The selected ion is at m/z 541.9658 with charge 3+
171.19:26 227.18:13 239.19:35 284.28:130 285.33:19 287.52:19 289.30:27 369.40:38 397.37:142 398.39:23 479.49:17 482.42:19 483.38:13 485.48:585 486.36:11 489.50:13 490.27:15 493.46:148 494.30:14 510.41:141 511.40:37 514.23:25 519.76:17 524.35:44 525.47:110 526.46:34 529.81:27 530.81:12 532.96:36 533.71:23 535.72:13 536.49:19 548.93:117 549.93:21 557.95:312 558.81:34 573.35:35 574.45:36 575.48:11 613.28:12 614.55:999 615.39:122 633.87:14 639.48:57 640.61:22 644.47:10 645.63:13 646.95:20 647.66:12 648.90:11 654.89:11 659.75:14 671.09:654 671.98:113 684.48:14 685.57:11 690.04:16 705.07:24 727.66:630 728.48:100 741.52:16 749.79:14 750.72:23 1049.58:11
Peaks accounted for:
| m/z | ion |
|---|---|
| 289.30 | y2 +NR |
| 493.46 | y8++ |
| 557.95 | y9++ +E |
| 614.55 | y10++ +L |
| 671.09 | y11++ +I |
| 727.66 | y12++ +L |
| 485.48 | y12+++ |
| 171.19 | b2 +GI |
| 284.28 | b3 +L |
| 397.37 | b4 +I |
| 510.41 | b5 +L |
| 639.48 | b6 +E |
| 548.93 | y9-H2O++ |
| 398.39 | b4 M+1 |
| 511.40 | b5 M+1 |
| 640.61 | b6 M+1 |
Top candidate: GILILEPFHSLDNR (prob. 99%)
Mods: none; Molecular formula: C74H118N20O21; Monoisotopic mass: 1622.8780 Da; Precursor mass error: -1.5 ppm; Intensity explained: 76%; Cleavages seen: 6 of 13; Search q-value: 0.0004; Precursor neutral mass: 1622.876 Da; Residues whose order the peaks leave open: G1-I2, P7-D12, N13-R14

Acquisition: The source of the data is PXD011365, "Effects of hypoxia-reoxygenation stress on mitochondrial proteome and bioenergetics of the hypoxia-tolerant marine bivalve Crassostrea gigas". The sample derives from Magallana gigas. Experimental condition: material: gill mitochondria; extract: phosphoprotein-enriched mitochondrial proteins. The digestion used trypsin. Fragments were measured at unit resolution, so match them within 0.5 m/z.